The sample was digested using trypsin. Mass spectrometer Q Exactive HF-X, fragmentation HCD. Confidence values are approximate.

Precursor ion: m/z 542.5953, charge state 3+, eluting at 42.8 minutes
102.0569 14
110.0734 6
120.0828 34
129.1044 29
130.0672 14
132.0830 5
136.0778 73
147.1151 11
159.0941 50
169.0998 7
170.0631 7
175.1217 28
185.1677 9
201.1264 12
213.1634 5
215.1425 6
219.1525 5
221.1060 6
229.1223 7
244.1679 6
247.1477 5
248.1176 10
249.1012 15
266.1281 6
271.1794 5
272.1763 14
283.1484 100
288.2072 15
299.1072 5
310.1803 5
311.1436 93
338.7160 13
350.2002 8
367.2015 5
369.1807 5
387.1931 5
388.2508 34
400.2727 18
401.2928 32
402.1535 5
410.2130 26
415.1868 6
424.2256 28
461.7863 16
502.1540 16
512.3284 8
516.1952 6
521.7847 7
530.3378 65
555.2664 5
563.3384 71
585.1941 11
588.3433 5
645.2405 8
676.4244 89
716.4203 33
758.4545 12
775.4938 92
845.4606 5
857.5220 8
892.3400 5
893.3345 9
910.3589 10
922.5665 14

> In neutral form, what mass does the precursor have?
Neutral mass: 1624.764 Da; formula: (m/z − 1.00728) × 3.

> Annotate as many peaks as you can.
ion	m/z
y1 +R	175.1217
y2 +I	288.2072
y3 +I	401.2928
y4 +E	530.3378
y5 +W	716.4203
y6 +E	845.4606
b2 +QH	266.1281
b8	910.3589
y2-NH3	271.1794
y4-H2O	512.3284
y5-NH3²⁺	350.2002
b2-H2O	248.1176
b2-NH3	249.1012
b8-NH3	893.3345
PC(+57.02)GSN internal	516.1952
PC(+57.02)GSNE internal	645.2405
imm E	102.0569
imm H	110.0734
imm W	159.0941

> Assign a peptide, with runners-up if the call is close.
* QHPC(+57.02)GSNEWEIIR: high

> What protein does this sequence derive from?
DUF951 domain-containing protein (BTBSAS_60085, A0A291BXQ3, Brochothrix thermosphacta), residues 14 to 26.